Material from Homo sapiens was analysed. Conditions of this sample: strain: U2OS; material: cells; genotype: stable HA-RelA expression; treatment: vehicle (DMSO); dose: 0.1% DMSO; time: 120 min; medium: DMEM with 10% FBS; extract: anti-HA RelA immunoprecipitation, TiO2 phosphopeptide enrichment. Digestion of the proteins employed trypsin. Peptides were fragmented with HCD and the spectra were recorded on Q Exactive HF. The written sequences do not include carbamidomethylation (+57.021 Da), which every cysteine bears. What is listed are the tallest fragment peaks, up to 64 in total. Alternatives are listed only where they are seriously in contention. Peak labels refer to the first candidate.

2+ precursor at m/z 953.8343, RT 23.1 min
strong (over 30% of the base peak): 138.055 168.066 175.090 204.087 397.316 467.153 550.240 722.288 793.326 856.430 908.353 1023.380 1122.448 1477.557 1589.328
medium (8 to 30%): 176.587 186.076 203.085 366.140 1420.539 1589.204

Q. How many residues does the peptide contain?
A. 19 residues in total.

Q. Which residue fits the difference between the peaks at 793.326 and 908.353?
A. Taking the difference yields 115.027, in agreement with aspartate (D), residue mass 115.027.

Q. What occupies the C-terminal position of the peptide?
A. It is arginine (R).

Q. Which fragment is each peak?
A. 550.24 is y5; 722.29 is y7; 793.33 is y8; 908.35 is y9; 1023.38 is y10; 1122.45 is y11; 203.09 is b2; 1420.54 is y15-H3PO4; 1477.56 is y16-H3PO4; 175.09 is a2

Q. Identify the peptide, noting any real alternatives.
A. {"MAEGGS[+79.9663]GDVDDAGDCSGAR": "confident, 99%"}

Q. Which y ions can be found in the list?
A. y5, y7, y8, y9, y10 and y11.